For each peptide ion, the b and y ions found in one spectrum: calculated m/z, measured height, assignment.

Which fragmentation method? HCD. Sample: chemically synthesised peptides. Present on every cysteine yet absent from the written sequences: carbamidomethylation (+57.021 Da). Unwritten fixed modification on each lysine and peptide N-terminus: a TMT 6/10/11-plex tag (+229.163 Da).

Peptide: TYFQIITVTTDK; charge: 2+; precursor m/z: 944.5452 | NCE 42
331.218 71 b1
376.276 100 y1
491.303 15 y2
494.281 61 b2
592.350 15 y3
641.350 48 b3
693.398 21 y4
769.408 83 b4
792.466 8 y5
882.492 29 b5
893.514 14 y6
995.576 12 b6
1006.598 7 y7
1096.624 5 b7
1119.682 3 y8

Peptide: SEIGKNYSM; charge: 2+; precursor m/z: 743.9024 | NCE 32
237.090 4 y2
317.202 31 b1
446.245 93 b2
487.308 34 b5^2
544.329 78 b6^2
559.329 48 b3
616.350 19 b4
625.861 100 b7^2
669.377 95 b8^2
871.455 12 y5
928.476 69 y6
973.608 3 b5
1041.560 45 y7
1087.651 3 b6
1170.603 28 y8

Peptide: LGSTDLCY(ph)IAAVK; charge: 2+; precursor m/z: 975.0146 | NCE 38
343.254 35 b1
376.276 100 y1
400.276 18 b2
475.344 31 y2
487.308 12 b3
546.381 30 y3
588.355 6 b4
617.418 30 y4
703.382 52 b5
730.502 9 y5
816.466 14 b6
973.532 5 y6
976.497 14 b7
1219.527 10 b8
1332.611 9 b9
1403.648 10 b10
1474.685 8 b11

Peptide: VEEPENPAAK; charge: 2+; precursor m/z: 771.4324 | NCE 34
329.239 62 b1
376.276 58 y1
447.313 48 y2
458.281 100 b2
518.350 11 y3
587.324 86 b3
615.403 99 y4
684.377 9 b4
729.446 22 y5
813.419 24 b5
858.488 4 y6
927.462 34 b6
955.541 33 y7
1024.515 4 b7
1084.584 5 y8
1095.552 7 b8
1166.589 4 b9
1213.626 6 y9

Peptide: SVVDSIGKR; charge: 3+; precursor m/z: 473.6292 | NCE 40
175.119 38 y1
266.692 1 y2^2
295.203 6 y3^2
317.202 27 b1
351.745 5 y4^2
395.261 100 y5^2
416.271 43 b2
452.774 4 y6^2
502.309 7 y7^2
515.339 25 b3
532.377 4 y2
551.843 7 y8^2
589.398 4 y3
622.884 12 b8^2
630.366 82 b4
702.482 2 y4
717.398 26 b5
789.514 7 y5
830.482 4 b6
887.504 10 b7
904.541 12 y6
1003.610 6 y7
1102.678 2 y8